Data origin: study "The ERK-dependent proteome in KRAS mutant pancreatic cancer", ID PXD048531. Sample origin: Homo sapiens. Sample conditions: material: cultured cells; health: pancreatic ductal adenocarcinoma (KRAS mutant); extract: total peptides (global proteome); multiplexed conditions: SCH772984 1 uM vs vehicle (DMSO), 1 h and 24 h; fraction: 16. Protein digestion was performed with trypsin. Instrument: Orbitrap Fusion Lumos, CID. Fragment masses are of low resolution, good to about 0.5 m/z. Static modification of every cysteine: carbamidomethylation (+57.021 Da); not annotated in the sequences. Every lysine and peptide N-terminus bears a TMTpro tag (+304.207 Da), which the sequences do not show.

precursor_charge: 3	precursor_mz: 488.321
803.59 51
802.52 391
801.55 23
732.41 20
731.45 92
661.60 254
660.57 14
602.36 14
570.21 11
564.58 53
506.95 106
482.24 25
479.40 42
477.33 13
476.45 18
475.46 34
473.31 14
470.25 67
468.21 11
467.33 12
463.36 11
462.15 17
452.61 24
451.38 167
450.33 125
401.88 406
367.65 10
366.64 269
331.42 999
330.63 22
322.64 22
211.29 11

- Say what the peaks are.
  y1 +K = 451.38 | y2 +L = 564.58 | y3 +P = 661.60 | y3^2 = 331.42 | b4 = 731.45 | b5 +A = 802.52 | b5^2 = 401.88 | b6^2 +P = 450.33 | b7^2 +L = 506.95 | y4^2 or b4^2 = 366.64 | b5 isotope = 803.59

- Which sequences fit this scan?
  ALLEAPLK 99%

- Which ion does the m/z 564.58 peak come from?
  Peak m/z 564.58 -> y2: the last 2 residues (LK), charge 1+.

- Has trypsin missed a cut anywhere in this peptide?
  Zero missed sites.

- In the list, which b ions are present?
  b4, b5, b6 and b7.